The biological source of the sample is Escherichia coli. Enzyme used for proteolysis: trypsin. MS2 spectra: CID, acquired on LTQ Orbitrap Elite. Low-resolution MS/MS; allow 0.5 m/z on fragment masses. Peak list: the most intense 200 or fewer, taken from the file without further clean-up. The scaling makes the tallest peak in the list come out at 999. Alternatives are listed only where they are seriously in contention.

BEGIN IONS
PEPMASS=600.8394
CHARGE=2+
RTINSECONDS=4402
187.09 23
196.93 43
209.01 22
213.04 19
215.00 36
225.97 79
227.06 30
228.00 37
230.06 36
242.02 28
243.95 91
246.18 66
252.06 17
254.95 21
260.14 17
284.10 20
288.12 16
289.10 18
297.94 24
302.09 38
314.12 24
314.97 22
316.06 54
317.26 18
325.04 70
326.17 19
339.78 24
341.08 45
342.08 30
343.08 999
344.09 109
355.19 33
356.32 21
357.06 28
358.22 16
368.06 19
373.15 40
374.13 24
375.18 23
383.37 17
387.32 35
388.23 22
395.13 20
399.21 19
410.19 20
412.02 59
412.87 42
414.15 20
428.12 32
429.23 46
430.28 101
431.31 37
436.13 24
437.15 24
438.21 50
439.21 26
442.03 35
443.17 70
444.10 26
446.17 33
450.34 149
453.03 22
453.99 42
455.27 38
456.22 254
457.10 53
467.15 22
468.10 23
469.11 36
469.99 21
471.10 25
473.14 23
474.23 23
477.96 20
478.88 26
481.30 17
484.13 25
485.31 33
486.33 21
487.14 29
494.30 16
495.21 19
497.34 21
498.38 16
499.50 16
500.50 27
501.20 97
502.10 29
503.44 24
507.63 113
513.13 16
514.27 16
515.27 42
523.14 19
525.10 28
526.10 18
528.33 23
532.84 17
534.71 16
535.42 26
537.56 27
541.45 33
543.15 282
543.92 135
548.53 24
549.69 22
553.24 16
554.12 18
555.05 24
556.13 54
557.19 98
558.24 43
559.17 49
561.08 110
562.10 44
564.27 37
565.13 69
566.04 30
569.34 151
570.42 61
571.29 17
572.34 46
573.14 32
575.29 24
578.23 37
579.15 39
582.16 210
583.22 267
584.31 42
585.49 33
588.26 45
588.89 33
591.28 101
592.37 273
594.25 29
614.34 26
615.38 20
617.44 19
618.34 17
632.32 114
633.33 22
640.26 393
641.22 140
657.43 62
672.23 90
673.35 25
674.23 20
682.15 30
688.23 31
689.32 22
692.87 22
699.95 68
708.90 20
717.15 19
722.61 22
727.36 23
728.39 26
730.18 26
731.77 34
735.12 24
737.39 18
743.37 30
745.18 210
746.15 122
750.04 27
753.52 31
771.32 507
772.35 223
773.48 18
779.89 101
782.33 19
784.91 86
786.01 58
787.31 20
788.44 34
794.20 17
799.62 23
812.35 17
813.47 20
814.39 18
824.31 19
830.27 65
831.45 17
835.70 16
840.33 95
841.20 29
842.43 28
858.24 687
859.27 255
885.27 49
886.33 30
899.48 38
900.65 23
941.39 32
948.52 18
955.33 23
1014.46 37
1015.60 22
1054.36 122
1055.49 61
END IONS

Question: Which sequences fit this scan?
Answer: DADKMALIPVK - 99%

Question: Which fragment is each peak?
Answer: 343.08 (y3); 858.24 (b8); 771.32 (y7); 640.26 (y6); 543.15 (y10^2 or b5-H2O); 859.27 (b8 isotope); 456.22 (y4); 772.35 (y7 isotope); 745.18 (b7); 569.34 (y5); 450.34 (y8^2); 641.22 (y6 isotope); 746.15 (b7 isotope); 1054.36 (b10); 507.63 (y9^2); 561.08 (b5); 840.33 (b8-H2O); 570.42 (y5 isotope); 1055.49 (b10 isotope); 412.02 (b4-H2O); 457.10 (y4 isotope); 562.10 (b5 isotope); 899.48 (y8); 1014.46 (y9); 900.65 (y8 isotope); 955.33 (b9); 1015.60 (y9 isotope)

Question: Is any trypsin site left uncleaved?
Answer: Yes: after K4 (1 in all).

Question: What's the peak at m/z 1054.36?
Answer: m/z 1054.36, ion b10, the first 10 residues (DADKMALIPV), charge 1+.

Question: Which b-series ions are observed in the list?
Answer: b5, b7, b8, b9 and b10.